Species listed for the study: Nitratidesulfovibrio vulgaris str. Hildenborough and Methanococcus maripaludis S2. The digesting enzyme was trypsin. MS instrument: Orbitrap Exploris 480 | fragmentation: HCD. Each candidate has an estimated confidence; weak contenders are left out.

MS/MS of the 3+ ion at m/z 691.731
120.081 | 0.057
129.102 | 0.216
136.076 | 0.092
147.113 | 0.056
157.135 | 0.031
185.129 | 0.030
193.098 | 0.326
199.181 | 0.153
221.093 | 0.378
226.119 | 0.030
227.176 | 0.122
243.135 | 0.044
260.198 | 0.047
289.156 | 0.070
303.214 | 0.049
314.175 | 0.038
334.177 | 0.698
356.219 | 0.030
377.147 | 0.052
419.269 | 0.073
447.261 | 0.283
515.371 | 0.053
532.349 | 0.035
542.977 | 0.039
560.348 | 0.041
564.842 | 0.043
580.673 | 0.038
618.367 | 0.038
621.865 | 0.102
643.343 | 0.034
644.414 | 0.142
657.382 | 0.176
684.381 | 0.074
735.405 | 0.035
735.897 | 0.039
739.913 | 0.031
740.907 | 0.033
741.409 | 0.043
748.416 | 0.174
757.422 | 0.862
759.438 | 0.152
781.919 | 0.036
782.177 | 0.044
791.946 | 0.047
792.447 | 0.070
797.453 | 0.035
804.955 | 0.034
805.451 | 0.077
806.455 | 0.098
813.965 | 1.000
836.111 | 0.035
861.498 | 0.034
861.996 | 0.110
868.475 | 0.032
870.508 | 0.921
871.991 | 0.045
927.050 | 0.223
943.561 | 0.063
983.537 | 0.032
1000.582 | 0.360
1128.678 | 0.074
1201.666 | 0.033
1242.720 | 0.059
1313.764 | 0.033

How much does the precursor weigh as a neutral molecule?
Computed: 2072.171 Da. Method: (m/z − 1.00728) × 3.

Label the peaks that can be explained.
147.113 -> y1, 303.214 -> y2, 515.371 -> y4, 644.414 -> y5, 759.438 -> y6, 943.561 -> y8, 1000.582 -> y9, 1128.678 -> y10, 564.842 -> y10^2+, 1242.720 -> y11, 621.865 -> y11^2+, 1313.764 -> y12, 657.382 -> y12^2+, 757.422 -> y14^2+, 813.965 -> y15^2+, 870.508 -> y16^2+, 580.673 -> y16^3+, 927.050 -> y17^2+, 618.367 -> y17^3+, 221.093 -> b2, 334.177 -> b3, 447.261 -> b4, 560.348 -> b5, 1201.666 -> b12, 129.102 -> y1-H2O, 684.381 -> y13-NH3^2+, 748.416 -> y14-H2O^2+, 804.955 -> y15-H2O^2+, 805.451 -> y15-NH3^2+, 861.498 -> y16-H2O^2+, 861.996 -> y16-NH3^2+, 193.098 -> a2, 419.269 -> a4, 532.349 -> a5, 157.135 -> AL-CO internal, 185.129 -> AL internal, 199.181 -> IL-CO internal, 227.176 -> IL internal, 243.135 -> IE internal, 314.175 -> IEA internal, 356.219 -> LIE internal, 136.076 -> Imm-Y

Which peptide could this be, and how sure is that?
GYILIEAANKGALDELVRK
Certainty: 0.99